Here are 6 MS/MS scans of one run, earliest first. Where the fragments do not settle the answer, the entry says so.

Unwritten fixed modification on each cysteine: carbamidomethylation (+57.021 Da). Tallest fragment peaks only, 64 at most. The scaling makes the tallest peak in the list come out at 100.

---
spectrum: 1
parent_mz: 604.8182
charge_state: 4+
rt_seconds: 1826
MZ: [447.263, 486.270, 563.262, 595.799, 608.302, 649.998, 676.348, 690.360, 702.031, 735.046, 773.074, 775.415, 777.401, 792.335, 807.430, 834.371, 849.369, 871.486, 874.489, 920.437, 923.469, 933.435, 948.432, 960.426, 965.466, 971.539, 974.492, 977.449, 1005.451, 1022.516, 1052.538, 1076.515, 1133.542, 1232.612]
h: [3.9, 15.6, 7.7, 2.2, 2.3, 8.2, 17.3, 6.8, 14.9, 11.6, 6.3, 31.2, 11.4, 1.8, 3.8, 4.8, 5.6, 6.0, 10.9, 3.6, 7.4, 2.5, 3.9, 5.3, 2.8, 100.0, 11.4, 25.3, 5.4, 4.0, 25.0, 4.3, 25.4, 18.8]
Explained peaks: y4 (563.262) | y5 +L (676.348) | y6 +V (775.415) | y7 +V (874.489) | y8 +P (971.539) | y8++ (486.270) | y17++ (974.492) | y17+++ (649.998) | y19++ +GV (1052.538) | y19+++ (702.031) | y20+++ +V (735.046) | y21+++ +N (773.074)
Potential peptides:
* VNVGVGAYRDDNGKPVVLECVR (good, 90%)
Mods: only the fixed ones | Precursor error: +4.5 ppm

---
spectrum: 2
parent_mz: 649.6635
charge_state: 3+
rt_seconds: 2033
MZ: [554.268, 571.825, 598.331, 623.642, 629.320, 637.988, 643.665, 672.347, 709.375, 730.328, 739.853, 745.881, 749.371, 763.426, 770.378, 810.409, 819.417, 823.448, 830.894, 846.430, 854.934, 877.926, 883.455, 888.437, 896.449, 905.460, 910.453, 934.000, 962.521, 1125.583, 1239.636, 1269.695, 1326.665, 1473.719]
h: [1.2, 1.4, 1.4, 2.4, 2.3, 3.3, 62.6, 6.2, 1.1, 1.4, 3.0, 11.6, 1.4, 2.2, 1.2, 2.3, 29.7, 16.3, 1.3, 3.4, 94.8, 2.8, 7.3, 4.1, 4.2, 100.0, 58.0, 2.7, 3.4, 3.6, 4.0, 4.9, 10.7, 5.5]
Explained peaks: y4 (598.331) | y6 +PQ (823.448) | y10++ (672.347) | y11++ +F (745.881) | y12++ +F (819.417) | y13++ +A (854.934) | y14++ +T (905.460) | y5-NH3 (709.375) | y7-NH3 (962.521) | y8-NH3 (1125.583) | y9-NH3 (1239.636) | y10-NH3 (1326.665) | y11-NH3 (1473.719) | y12-H2O++ (810.409) | y14-H2O++ (896.449) | b12-H2O++ (739.853) | b14-H2O++ (877.926)
Potential peptides:
* HTAFFSNYRPQFYLR (firm, 99%)
Mods: none | Precursor error: +5.1 ppm

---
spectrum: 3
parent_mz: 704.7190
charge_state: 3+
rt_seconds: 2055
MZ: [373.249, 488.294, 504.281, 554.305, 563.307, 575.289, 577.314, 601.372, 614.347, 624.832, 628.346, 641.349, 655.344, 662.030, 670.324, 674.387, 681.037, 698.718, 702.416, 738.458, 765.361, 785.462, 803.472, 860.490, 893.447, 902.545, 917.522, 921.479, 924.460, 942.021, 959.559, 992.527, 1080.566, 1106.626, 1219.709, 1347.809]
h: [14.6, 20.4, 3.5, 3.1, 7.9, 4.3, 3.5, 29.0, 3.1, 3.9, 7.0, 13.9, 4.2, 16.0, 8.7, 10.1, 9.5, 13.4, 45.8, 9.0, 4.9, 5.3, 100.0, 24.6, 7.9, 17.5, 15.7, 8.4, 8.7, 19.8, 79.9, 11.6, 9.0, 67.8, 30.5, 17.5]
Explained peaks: y5 (601.372) | y6 +T (702.416) | y7 +T (803.472) | y8 +V (902.545) | y9 +G (959.559) | y10 +F (1106.626) | y11 +L (1219.709) | y12 +K (1347.809) | y13++ +K (738.458) | y15++ +DE (860.490) | y16++ +Y (942.021) | y16+++ (628.346) | y17+++ +T (662.030) | y18+++ +G (681.037) | b8 (893.447) | b12++ (655.344) | y7-H2O (785.462) | prec-H2O+++ (698.718)
Potential peptides:
* AGTYDEKKLFGVTTLDVVR (firm, 99%)
Mods: none | Precursor error: +4.2 ppm

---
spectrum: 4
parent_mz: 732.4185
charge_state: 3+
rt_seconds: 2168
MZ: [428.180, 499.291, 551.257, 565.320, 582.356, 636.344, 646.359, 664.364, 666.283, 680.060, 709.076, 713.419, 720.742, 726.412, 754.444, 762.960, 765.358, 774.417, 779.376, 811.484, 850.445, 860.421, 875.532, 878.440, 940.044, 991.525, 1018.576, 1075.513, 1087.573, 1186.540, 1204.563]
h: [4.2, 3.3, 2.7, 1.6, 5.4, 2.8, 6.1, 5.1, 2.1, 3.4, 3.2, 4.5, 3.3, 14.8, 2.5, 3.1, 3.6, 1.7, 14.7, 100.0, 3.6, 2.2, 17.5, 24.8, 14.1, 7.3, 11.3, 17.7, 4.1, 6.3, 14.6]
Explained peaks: y5 (582.356) | y7 +TA (754.444) | y14++ (713.419) | y15++ +V (762.960) | y16++ +P (811.484) | y17++ +K (875.532) | y18++ +E (940.044) | b11 (1087.573) | b13++ +IA (636.344) | y5-NH3 (565.320) | b5-H2O (428.180) | prec-H2O+++ (726.412)
Potential peptides:
* ASGTEKPVVAFIAGLTAPPGRR (good, 90%)
Mods: none | Precursor error: +5.2 ppm

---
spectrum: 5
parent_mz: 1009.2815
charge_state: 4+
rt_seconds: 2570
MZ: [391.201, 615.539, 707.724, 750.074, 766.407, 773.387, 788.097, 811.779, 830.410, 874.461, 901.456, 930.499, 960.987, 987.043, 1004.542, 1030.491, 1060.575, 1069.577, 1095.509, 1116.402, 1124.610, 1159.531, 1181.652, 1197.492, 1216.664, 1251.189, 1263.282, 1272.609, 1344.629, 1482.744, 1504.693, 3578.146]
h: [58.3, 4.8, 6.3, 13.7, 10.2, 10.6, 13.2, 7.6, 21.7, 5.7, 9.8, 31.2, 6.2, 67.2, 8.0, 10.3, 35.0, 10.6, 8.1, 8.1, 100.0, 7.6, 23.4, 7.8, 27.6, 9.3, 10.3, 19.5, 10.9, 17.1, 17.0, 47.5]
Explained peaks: y3 +PM[Oxidation]K (391.201) | y7 (773.387) | y8 +G (830.410) | y10 +EA (1030.491) | y11 +E (1159.531) | y12 +I (1272.609) | b16++ (930.499) | b17++ +L (987.043) | b18++ +F (1060.575) | b19++ +Q (1124.610) | b19+++ (750.074) | b21++ +LA (1216.664) | y8-CH4SO (766.407)
Potential peptides:
* LIQPLKDKYPNISYADLFQLASATAIEEAGGPDIPM[Oxidation]K (good, 90%)
Mods: oxidation on M36 | Precursor error: +5.2 ppm

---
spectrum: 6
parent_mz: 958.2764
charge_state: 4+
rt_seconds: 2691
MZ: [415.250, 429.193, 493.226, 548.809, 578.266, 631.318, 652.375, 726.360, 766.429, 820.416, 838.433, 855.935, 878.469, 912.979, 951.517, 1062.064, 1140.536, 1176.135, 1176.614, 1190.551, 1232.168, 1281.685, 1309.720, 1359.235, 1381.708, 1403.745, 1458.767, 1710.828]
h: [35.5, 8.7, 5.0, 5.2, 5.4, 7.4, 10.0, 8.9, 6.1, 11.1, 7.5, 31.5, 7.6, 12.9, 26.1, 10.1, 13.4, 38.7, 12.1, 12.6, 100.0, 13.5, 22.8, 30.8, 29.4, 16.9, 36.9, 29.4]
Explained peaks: y4 (415.250) | b9 (838.433) | b10 +I (951.517) | b16 (1381.708) | b19 +SLE (1710.828) | b19++ (855.935) | b23++ (1062.064) | b26++ +KVL (1232.168) | b9-H2O (820.416)
Potential peptides:
* VGVAGVMSHISTGGGASLELLEGKVLPGVVALDEATPVTV (tentative, 60%)

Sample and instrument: The biological material was derived from Arabidopsis thaliana. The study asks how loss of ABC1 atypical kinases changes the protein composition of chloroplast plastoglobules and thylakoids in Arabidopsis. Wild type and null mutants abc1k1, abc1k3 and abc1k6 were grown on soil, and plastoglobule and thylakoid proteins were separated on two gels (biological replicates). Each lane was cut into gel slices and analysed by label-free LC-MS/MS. Sample conditions: strain: Col-0; time: 2.5 weeks growth; medium: soil, 16 hour photoperiod. enzyme=trypsin. The experiment used Q Exactive as its mass spectrometer.